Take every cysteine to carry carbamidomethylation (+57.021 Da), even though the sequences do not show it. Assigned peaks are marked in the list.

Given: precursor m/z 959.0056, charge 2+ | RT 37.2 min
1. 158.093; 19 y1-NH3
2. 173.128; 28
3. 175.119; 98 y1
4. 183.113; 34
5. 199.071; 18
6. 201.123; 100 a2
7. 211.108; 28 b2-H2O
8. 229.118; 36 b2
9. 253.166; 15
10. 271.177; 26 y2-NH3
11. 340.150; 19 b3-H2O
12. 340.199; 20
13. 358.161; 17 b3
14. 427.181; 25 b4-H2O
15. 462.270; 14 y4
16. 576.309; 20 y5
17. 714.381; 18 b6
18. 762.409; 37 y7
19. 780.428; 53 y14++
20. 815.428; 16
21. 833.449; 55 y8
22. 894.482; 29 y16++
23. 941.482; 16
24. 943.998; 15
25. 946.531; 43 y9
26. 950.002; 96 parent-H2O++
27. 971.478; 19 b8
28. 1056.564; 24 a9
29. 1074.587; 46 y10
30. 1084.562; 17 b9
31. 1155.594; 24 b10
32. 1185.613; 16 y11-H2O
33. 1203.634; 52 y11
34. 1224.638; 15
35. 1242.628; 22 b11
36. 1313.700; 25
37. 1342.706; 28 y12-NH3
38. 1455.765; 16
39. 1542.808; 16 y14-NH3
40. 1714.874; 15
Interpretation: EVESLREQLASVNSSIR (confidence 0.99)
Modified residues: none | Explained intensity: 81% | Residues the ladder does not order: S4-R6, S14-I16

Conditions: Conditions of this sample: run type: standard. Fragmentation used: HCD. Sample: chemically synthesised peptides.